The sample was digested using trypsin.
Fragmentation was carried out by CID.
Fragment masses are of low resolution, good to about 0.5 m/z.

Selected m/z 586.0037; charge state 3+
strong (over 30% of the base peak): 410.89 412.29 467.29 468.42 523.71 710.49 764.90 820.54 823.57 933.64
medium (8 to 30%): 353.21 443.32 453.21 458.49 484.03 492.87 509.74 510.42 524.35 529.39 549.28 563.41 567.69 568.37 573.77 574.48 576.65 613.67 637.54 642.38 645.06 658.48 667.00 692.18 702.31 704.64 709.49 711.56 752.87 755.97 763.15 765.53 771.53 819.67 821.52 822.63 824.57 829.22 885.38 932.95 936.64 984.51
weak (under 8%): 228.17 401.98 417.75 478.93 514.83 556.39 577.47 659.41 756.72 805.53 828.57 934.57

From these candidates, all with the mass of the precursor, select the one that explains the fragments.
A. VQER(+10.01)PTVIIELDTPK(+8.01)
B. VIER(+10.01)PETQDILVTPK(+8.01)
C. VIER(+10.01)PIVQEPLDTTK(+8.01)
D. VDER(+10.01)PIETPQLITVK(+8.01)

VQER(+10.01)PTVIIELDTPK(+8.01), listed as A. Matches (b and y ions) = 18 for A, 6 for B, 3 for C and 7 for D.

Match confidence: 99%
Annotation: y13^2+ 764.90; b8^2+ 467.29; y6 710.49; b7 820.54; y7 823.57; b9^2+ 523.71; b8 933.64; b7^2+ 410.89; y7^2+ 412.29; y5-H2O 563.41; y14^2+ 829.22; y8 936.64; b11^2+ 645.06; y3 353.21; b8-H2O^2+ 458.49; y7 isotope 824.57; y6 isotope 711.56; b7 isotope 821.52; b9-H2O^2+ 514.83; b8 isotope 934.57; b7-H2O^2+ 401.98; y7-H2O 805.53; b2 228.17